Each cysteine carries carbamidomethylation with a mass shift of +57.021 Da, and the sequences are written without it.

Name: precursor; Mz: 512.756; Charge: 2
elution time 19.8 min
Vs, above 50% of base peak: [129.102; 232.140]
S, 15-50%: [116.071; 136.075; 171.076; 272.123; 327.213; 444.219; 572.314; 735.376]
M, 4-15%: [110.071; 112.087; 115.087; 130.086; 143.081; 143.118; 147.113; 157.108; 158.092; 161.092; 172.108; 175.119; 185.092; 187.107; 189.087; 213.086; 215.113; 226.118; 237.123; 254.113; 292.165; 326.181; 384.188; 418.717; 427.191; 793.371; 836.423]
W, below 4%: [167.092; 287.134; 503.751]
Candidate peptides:
1. STTYKPDGR - almost certain, 99%
Elemental formula: C43H69N13O16; Theoretical neutral mass: 1023.4985 Da; Explained intensity: 62%; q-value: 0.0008; Observed mass: 1023.497 Da
Labelled peaks:
m/z 232.140: y2
m/z 444.219: y4
m/z 136.075: imm Y
m/z 272.123: b3-H2O
m/z 572.314: y5
m/z 171.076: b2-H2O
m/z 735.376: y6
m/z 175.119: y1
m/z 112.087: imm R-NH3
m/z 836.423: y7
m/z 158.092: y1-NH3
m/z 161.092: a2
m/z 213.086: internal PD
m/z 185.092: internal PD-CO
m/z 793.371: b7
m/z 189.087: b2
m/z 427.191: y4-NH3
m/z 215.113: y2-NH3
m/z 292.165: internal YK
m/z 418.717: y7++
m/z 157.108: y1-H2O
m/z 503.751: parent-H2O++

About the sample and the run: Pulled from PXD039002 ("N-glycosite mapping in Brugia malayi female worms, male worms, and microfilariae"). Derived from Brugia malayi. Recorded for this sample: material: microfilariae; time: microfilariae; treatment: PNGase F deglycosylation in 18O water; extract: total tryptic peptides (no enrichment). Enzyme: trypsin. The spectra come from Q Exactive, and fragmentation was by HCD.